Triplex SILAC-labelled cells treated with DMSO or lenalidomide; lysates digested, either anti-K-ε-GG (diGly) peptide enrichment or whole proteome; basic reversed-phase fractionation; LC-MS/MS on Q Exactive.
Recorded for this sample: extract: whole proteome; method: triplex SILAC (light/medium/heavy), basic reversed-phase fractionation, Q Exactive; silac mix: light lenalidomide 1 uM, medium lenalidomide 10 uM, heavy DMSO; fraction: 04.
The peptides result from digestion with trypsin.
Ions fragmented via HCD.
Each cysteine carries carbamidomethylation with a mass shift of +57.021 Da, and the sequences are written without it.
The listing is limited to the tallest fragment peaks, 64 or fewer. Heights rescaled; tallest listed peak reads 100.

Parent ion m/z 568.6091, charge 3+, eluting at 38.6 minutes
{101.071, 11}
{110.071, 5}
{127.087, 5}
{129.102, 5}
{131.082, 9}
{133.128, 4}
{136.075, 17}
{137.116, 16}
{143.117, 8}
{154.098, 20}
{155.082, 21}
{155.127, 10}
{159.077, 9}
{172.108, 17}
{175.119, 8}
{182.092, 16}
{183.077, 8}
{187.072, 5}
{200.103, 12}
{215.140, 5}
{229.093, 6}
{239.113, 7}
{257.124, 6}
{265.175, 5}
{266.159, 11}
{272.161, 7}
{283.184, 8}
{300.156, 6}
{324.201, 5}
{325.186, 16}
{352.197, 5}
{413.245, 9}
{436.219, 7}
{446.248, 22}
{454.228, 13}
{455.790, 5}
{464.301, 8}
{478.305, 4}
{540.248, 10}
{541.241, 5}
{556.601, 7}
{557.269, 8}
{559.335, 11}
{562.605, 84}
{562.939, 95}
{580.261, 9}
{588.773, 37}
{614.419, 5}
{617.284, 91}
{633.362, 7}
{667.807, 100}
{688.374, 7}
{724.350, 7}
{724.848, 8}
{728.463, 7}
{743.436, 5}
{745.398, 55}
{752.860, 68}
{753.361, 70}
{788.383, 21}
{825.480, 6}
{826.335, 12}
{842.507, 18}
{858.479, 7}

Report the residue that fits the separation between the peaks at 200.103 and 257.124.
With a residue mass of 57.021, glycine (G) matches the gap of 57.021.

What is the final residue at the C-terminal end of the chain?
R = arginine.

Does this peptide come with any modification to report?
Negative.

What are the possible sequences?
QAGLTGPPRPCSFCR
Est. probability: 99%

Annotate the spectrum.
101.07 = a1; 127.09 = int(GP-CO); 131.08 = int(TG-CO); 155.08 = int(GP); 159.08 = int(TG); 172.11 = a2; 175.12 = y1; 182.09 = b2-H2O; 183.08 = b2-NH3; 200.10 = b2; 215.14 = int(LT); 239.11 = b3-H2O; 257.12 = b3; 272.16 = int(GLT); 352.20 = b4-H2O; 454.23 = b5-NH3; 540.25 = y8^2; 562.61 = parent-H2O^3; 562.94 = parent-H2O^3 isotope; 580.26 = y9-NH3^2; 588.77 = y9^2; 617.28 = y10^2; 667.81 = y11^2; 724.35 = y12^2; 724.85 = y12^2 isotope; 752.86 = y13^2; 753.36 = y13^2 isotope; 788.38 = y14^2; 826.34 = y6